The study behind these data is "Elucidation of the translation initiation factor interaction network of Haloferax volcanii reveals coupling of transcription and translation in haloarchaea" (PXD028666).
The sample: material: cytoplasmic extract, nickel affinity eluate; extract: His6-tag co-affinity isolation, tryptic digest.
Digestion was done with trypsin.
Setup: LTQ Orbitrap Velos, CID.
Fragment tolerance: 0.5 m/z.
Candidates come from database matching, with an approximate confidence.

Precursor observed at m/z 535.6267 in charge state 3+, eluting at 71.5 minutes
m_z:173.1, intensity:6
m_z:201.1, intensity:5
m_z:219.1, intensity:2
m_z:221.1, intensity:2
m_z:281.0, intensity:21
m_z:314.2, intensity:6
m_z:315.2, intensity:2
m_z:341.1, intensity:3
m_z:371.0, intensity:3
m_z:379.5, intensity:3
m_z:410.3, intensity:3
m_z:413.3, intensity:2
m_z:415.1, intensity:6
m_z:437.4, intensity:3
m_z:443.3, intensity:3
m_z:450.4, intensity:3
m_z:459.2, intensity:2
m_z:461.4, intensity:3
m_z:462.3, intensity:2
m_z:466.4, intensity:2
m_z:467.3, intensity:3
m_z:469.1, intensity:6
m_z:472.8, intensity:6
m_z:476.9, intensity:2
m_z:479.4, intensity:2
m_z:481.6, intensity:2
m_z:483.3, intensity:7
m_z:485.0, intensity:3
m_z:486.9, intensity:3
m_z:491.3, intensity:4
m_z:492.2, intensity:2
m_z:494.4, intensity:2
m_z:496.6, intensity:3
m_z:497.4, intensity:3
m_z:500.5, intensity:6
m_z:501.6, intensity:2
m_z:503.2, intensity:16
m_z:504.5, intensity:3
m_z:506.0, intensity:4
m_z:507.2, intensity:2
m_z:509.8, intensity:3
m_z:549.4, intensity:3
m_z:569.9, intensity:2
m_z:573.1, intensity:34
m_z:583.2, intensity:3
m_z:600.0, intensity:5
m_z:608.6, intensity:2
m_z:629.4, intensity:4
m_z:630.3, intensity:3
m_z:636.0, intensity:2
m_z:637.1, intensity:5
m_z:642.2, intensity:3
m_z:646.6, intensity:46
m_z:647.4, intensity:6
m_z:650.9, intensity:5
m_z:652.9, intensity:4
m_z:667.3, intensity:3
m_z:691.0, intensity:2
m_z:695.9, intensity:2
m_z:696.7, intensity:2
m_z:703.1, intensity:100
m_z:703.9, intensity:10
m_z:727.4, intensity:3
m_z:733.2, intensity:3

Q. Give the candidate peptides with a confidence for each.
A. SILFVTADEPSKAAR
Confidence: 0.99
Alternative assignments: none

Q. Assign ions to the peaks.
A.
- b2, 201.1
- b5++, 281.0
- b3, 314.2
- b4, 461.4
- y11++, 573.1
- y6, 629.4
- y12++, 646.6
- y13++, 703.1